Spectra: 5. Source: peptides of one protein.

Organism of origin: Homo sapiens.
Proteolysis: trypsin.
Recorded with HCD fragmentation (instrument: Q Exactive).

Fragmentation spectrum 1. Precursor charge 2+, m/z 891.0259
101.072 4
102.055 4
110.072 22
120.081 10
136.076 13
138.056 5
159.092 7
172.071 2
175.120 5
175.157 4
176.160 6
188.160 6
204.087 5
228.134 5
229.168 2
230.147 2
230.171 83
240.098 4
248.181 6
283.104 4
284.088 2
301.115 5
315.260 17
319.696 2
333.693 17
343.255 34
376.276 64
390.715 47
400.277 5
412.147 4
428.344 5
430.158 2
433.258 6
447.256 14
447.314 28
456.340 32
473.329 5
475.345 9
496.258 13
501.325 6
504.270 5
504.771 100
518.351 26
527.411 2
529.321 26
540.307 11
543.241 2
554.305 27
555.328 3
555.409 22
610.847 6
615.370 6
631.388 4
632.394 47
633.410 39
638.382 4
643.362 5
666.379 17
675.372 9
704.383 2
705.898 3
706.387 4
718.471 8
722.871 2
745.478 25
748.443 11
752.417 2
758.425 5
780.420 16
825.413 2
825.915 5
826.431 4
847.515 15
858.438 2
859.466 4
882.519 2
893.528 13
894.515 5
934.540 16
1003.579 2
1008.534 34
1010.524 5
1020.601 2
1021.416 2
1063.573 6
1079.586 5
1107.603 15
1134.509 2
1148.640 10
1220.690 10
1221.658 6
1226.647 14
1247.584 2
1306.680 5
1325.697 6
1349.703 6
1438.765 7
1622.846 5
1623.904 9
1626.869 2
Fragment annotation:
y1 376.276
y2 475.345
y4 633.410
y5 748.443
y9 1226.647
b1 343.255
b2 456.340
b3 555.409
b4 718.471
b5 847.515
b6 934.540
b8 1148.640
a1 315.260
a2 428.344
a3 527.411
prec-NH3^2 882.519
E immonium 102.055
Y immonium 136.076
tag ion 230.171
Leading candidate: (+229.16)-LLVYESVDGTVK(+229.16), probability 99%

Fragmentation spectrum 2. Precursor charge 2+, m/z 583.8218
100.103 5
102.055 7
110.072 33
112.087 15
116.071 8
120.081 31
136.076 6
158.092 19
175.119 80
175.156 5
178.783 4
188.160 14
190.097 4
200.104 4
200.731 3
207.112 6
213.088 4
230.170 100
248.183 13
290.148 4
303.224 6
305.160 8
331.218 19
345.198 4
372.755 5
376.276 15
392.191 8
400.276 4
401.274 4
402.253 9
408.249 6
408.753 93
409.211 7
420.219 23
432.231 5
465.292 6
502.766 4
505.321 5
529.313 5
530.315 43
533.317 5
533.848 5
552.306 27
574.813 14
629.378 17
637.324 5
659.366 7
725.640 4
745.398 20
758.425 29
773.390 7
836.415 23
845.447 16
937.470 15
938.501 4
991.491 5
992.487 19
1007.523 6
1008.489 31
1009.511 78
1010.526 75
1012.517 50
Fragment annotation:
y1 175.119
y3 409.211
y5 637.324
y7 836.415
b1 331.218
b2 402.253
b3 530.315
b4 629.378
b5 758.425
b6 845.447
y1-NH3 158.092
y2-NH3 305.160
y3-NH3 392.191
a1 303.224
prec-H2O^2 574.813
E immonium 102.055
R-NH3 immonium 112.087
F immonium 120.081
tag ion 230.170
Leading candidate: (+229.16)-TAQVESFR, probability 99%

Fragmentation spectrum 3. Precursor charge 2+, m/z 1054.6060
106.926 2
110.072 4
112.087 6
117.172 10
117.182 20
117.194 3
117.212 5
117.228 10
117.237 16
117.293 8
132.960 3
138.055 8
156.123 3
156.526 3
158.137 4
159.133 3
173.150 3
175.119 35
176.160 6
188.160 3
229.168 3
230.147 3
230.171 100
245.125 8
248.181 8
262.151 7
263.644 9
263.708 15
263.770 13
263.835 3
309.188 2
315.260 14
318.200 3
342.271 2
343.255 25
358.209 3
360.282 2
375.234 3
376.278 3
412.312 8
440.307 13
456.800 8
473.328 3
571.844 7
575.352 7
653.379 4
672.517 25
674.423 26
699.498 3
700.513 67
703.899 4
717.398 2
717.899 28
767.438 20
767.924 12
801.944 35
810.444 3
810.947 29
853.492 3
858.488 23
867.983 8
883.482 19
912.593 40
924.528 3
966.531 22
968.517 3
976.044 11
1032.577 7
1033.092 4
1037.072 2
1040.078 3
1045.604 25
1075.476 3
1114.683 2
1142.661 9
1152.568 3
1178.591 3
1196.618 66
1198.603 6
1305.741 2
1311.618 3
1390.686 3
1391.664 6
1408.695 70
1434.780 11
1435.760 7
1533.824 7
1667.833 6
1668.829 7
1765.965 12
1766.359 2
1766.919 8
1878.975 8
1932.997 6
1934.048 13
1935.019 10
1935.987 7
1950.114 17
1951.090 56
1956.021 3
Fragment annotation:
y1 175.119
y2 262.151
y3 375.234
y5 575.352
y6 674.423
y8 966.531
y10 1196.618
y12 1408.695
y13 1765.965
y13^2 883.482
b1 343.255
b2 700.513
b4 912.593
b7 1305.741
b7^2 653.379
b8 1434.780
b8^2 717.899
b9^2 767.438
b10^2 810.947
y2-NH3 245.125
y3-NH3 358.209
y10-H2O 1178.591
y12-H2O 1390.686
y12-NH3 1391.664
b10-H2O^2 801.944
b11-H2O^2 858.488
a1 315.260
a2 672.517
prec-H2O^2 1045.604
R-NH3 immonium 112.087
tag ion 230.171
Leading candidate: (+229.16)-LK(+229.16)PDTEYEVSLISR, probability 99%

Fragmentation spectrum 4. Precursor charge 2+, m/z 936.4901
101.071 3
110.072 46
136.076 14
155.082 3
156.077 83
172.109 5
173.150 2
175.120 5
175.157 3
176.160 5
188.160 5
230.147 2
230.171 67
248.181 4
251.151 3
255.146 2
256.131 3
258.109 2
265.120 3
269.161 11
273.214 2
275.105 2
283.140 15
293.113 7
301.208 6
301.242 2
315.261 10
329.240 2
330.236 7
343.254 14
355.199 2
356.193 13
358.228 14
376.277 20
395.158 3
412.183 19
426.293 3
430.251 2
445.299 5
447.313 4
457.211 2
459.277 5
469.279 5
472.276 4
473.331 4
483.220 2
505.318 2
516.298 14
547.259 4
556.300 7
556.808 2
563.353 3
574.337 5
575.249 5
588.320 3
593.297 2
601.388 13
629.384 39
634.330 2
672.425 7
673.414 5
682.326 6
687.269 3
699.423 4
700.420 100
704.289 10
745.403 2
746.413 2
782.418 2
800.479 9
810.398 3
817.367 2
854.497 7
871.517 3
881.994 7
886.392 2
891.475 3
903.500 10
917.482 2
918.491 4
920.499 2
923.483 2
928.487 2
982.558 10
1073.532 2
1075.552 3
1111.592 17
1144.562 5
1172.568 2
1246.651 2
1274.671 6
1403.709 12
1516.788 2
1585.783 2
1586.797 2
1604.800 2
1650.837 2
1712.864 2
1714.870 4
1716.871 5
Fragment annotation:
y1 156.077
y2 269.161
y3 356.193
y4 469.279
y10 1172.568
b1 358.228
b2 459.277
b3 516.298
b4 629.384
b5 700.420
b7 854.497
b8 982.558
b9 1111.592
b10 1274.671
b11 1403.709
b12 1516.788
y2-H2O 251.151
b13-H2O 1585.783
b13-NH3 1586.797
a1 330.236
a4 601.388
a5 672.425
internal-PG 155.082
internal-QE 258.109
internal-EY-CO 265.120
internal-EY-H2O 275.105
internal-PGQ 283.140
internal-EY 293.113
internal-PGQE 412.183
internal-PGQEY 575.249
internal-PGQEYE 704.289
Q immonium 101.071
H immonium 110.072
Y immonium 136.076
tag ion 230.171
Leading candidate: (+229.16)-QTGLAPGQEYEISLH, probability 99%

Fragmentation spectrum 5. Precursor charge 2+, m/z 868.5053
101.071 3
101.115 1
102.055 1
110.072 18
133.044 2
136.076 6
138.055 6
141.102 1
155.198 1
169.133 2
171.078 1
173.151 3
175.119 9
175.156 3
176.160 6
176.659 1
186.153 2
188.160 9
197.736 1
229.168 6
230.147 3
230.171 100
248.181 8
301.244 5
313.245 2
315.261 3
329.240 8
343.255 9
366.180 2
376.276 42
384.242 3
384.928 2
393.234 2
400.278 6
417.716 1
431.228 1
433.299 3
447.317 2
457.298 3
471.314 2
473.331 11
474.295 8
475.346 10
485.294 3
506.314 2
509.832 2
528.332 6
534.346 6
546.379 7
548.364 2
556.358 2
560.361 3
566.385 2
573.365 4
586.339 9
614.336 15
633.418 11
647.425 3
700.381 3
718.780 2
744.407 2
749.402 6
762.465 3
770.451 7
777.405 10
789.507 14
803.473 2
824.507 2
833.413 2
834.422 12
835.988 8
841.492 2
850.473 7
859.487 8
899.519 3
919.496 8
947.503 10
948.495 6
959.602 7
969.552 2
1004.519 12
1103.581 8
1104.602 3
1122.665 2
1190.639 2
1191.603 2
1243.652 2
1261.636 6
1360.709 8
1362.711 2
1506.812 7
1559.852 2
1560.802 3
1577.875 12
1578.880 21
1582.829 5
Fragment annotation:
y1 376.276
y2 475.346
y3 546.379
y4 633.418
y6 789.507
y8 959.602
y9 1122.665
b2 384.242
b3 485.294
b4 614.336
b5 777.405
b6 834.422
b7 947.503
b8 1004.519
b9 1103.581
b10 1190.639
b12 1360.709
b11-H2O 1243.652
a3 457.298
a4 586.339
a5 749.402
prec-H2O^2 859.487
E immonium 102.055
Y immonium 136.076
tag ion 230.171
Leading candidate: (+229.16)-PGTEYGIGVSAVK(+229.16), probability 99%

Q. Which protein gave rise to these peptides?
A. Tenascin (TNC, P24821).